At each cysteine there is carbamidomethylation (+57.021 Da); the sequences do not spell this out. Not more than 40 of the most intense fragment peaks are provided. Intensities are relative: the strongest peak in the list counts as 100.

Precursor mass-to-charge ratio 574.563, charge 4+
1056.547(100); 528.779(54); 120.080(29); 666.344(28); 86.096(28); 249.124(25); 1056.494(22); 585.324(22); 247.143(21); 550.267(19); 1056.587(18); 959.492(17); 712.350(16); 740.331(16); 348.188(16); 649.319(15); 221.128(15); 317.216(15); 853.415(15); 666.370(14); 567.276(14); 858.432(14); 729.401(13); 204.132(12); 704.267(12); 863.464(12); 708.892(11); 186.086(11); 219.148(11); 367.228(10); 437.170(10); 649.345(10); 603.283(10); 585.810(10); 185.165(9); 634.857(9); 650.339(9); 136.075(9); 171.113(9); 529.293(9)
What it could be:
#1 ANNPGIVLTFVLPTEQFHLGK | 99%
Chemical formula: C107H167N27O29; Theoretical neutral mass: 2294.2423 Da; Matched intensity: 73%; Cleavages seen: 10 of 20; From protein: Probable ATP-dependent RNA helicase DDX56 (DDX56, Q9NY93); Position in protein: 379-399; Organism: Homo sapiens; Neutral mass: 2294.223 Da
Matched peaks:
86.096 → Imm-L/I
120.080 → Imm-F
171.113 → internal-GI
186.086 → b(2)
204.132 → y(2)
219.148 → internal-FV-CO
221.128 → internal-TF-CO
247.143 → internal-FV
249.124 → internal-TF
317.216 → y(3)
348.188 → internal-TFV
437.170 → b(5)-NH3
528.779 → y(9)^2
550.267 → b(6)-NH3
585.324 → y(10)^2
634.857 → y(11)^2
649.319 → b(7)-NH3
666.344 → b(7)
729.401 → y(6)
740.331 → internal-PTEQFH
858.432 → y(7)
863.464 → b(9)-NH3
959.492 → y(8)
1056.547 → y(9)

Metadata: The sample under study is from Homo sapiens. Sample details: material: induced pluripotent stem cells; strain: 32R1-P32. Protease for the digest: trypsin. Spectrometer: TripleTOF 5600.